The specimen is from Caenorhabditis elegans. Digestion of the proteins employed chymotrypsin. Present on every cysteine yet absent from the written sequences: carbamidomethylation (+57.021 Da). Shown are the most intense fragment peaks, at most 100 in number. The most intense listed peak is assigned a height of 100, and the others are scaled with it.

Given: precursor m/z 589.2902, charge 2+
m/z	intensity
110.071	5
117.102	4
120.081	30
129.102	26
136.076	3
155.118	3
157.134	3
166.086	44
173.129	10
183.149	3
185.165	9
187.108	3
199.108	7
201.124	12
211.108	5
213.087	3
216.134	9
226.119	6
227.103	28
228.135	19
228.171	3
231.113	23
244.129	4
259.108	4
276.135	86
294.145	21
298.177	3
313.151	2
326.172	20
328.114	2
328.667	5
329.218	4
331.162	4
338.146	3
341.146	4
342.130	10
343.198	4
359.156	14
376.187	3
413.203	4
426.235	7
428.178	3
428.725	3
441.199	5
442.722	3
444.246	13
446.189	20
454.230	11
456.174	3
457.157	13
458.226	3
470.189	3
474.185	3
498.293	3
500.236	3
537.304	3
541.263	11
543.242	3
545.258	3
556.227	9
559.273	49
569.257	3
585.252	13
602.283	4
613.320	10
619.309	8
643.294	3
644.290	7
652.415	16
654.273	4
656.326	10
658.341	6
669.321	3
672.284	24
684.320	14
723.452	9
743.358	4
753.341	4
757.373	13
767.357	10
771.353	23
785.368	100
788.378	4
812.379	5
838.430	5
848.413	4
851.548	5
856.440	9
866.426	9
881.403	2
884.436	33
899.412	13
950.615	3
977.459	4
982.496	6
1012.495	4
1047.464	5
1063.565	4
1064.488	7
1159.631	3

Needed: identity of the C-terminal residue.
Residue: phenylalanine (F).

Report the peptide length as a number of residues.
10 amino acid residues.

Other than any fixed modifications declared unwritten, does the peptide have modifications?
No, none.

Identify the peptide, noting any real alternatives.
ISKDDPEVQF - 99%

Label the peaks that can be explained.
120.081 is immonium F | 166.086 is y1 | 173.129 is a2 | 201.124 is b2 | 276.135 is y2-H2O | 294.145 is y2 | 313.151 is SKD-H2O internal | 326.172 is PEV internal | 328.114 is DDP internal | 328.667 is b6++ | 329.218 is b3 | 331.162 is SKD internal | 342.130 is DPE internal | 359.156 is KDD internal | 376.187 is y3-NH3 | 426.235 is b4-H2O | 441.199 is DPEV internal | 442.722 is b8++ | 444.246 is b4 | 446.189 is SKDD internal | 454.230 is PEVQ internal | 457.157 is DDPE internal | 541.263 is b5-H2O | 559.273 is b5 | 602.283 is y5-NH3 | 619.309 is y5 | 656.326 is b6 | 757.373 is a7 | 767.357 is b7-H2O | 785.368 is b7 | 856.440 is a8 | 866.426 is b8-H2O | 884.436 is b8 | 977.459 is y8 | 1012.495 is b9 | 1047.464 is y9-NH3 | 1064.488 is y9

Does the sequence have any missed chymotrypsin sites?
No site was missed.

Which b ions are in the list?
b2, b3, b4, b5, b6, b7, b8 and b9.

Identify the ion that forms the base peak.
m/z 785.368 represents b7, namely the first 7 residues (ISKDDPE), charge 1+.

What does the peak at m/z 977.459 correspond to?
The ion y8 accounts for m/z 977.459: the last 8 residues (KDDPEVQF), charge 1+.